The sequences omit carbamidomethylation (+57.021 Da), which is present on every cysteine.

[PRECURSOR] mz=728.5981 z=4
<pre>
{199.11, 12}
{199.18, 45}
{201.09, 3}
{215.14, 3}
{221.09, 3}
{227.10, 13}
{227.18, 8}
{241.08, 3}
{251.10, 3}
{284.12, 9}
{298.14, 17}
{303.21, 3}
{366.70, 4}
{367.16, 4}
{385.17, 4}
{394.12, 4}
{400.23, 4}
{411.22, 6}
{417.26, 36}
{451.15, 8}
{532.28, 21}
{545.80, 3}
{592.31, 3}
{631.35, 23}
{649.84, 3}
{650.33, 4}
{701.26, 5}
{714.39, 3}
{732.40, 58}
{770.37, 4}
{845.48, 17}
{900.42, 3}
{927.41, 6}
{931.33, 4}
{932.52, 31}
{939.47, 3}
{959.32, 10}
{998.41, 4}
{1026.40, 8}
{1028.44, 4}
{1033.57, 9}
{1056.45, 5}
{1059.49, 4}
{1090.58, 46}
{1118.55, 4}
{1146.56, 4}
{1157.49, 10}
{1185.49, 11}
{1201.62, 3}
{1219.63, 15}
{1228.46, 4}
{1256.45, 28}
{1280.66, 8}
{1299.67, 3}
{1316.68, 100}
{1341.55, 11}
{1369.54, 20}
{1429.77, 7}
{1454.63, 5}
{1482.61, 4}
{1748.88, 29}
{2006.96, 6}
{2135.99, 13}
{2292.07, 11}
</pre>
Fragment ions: y2 = 303.21 | y3 = 417.26 | y4 = 532.28 | y5 = 631.35 | y6 = 732.40 | y6^2+ = 366.70 | y7 = 845.48 | y8 = 932.52 | y9 = 1033.57 | y10 = 1090.58 | y10^2+ = 545.80 | y11 = 1219.63 | y12 = 1316.68 | y13 = 1429.77 | y16 = 1748.88 | y17^2+ = 939.47 | y18 = 2006.96 | y19 = 2135.99 | y21^2+ = 1146.56 | b2 = 227.18 | y3-NH3 = 400.23 | y6-H2O = 714.39 | y11-H2O = 1201.62 | y12-NH3 = 1299.67 | y12-H2O^2+ = 649.84 | y12-NH3^2+ = 650.33 | y19-H2O^2+ = 1059.49 | a2 = 199.18 | int EP-CO = 199.11 | int LT = 215.14 | int YG = 221.09 | int EP = 227.10 | int PEG = 284.12 | int EPA = 298.14 | int PEGT = 385.17 | int DDY = 394.12 | int DDYG = 451.15
Putative peptide: LIDDYGVEEEPAELPEGTSLTVDNKR + a sodium ion in place of a proton (+21.982 Da) (site open) (probable)
Observed mass: 2910.363 Da

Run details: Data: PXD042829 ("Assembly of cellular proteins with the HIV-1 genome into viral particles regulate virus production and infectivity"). The sample under study is from Homo sapiens. Recorded for this sample: strain: Jurkat Flp-In T-REx; material: GFP-trap immunoprecipitate from cell lysate. Peptides were produced with trypsin as the protease. Acquired on Q Exactive. Where isotope peaks gave a fragment's charge, it was converted to its singly charged m/z.